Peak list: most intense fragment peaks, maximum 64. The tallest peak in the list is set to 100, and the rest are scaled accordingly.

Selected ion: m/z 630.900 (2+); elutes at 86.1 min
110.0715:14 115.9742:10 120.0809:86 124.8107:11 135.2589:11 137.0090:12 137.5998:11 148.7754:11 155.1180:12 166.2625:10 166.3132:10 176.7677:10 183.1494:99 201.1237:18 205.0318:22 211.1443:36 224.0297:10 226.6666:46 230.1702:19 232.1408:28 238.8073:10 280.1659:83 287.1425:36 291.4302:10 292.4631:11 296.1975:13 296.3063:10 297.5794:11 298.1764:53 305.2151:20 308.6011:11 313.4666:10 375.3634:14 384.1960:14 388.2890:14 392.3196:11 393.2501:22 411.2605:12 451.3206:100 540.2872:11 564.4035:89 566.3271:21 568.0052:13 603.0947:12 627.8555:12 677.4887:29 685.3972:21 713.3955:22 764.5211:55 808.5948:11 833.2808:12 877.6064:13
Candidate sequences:
1. (ac)-MLPLSLLK(tmtpro) (0.99)
PTMs: acetylation on the N-terminus and a TMTpro tag on K8
Chemical formula: C53[13C]7H106N10[15N]2O14S
Theoretical neutral mass: 1259.7848 Da
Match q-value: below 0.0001
From protein: U6 snRNA-associated Sm-like protein LSm4 (LSM4, Q9Y4Z0)
Location: 1-8
Observed mass: 1259.785 Da
Annotation:
280.1659: int(PLS-H2O)
287.1425: b2
298.1764: int(PLS)
305.2151: whole tag
384.1960: b3
411.2605: int(LPLS)
451.3206: y1
564.4035: y2
677.4887: y3
764.5211: y4
877.6064: y5

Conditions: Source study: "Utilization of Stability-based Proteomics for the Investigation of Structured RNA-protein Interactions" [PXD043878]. This sample is of Homo sapiens origin. Sample conditions: strain: LNCaP; material: nuclear lysate. Digestion: trypsin. Spectra were recorded on Orbitrap Exploris 480 using HCD fragmentation.